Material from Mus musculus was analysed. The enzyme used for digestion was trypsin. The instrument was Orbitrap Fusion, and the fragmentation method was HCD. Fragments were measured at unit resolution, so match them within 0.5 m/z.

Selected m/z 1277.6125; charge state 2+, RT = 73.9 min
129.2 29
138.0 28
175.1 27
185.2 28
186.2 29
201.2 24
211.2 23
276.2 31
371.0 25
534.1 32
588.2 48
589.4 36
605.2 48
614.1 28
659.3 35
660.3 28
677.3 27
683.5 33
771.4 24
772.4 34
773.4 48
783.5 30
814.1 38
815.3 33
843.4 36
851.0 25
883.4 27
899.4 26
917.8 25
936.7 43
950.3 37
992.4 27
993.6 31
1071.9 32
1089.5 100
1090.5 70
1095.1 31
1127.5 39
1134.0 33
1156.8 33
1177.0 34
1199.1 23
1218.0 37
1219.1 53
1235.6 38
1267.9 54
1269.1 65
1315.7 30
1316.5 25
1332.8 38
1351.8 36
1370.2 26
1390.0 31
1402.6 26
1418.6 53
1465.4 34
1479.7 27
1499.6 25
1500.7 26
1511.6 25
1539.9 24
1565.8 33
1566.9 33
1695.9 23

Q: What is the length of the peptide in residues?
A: Its length is 25 residues.

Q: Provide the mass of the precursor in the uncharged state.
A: It is 2553.210 Da, since (m/z − 1.00728) × 2 gives that value.

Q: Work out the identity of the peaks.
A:
  175.1 y1
  588.2 y6
  659.3 y7
  772.4 y8
  992.4 y10
  1089.5 y11
  1418.6 y15
  1565.8 y16
  783.5 y16^2+
  185.2 b2
  371.0 b4
  534.1 b5
  843.4 b8-NH3
  605.2 a6
  1090.5 y11 M+1
  1566.9 y16 M+1

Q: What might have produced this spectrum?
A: SPGEYVNIEFGSGQPGYLAGPATSR (firm, 99%)

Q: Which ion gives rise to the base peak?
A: What appears at m/z 1089.5 is y11, namely the last 11 residues (PGYLAGPATSR), charge 1+.

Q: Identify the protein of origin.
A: Insulin receptor substrate 1 (Irs1, P35569), residues 887 to 911.

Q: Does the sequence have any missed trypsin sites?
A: Zero missed sites.

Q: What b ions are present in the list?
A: b2, b4 and b5.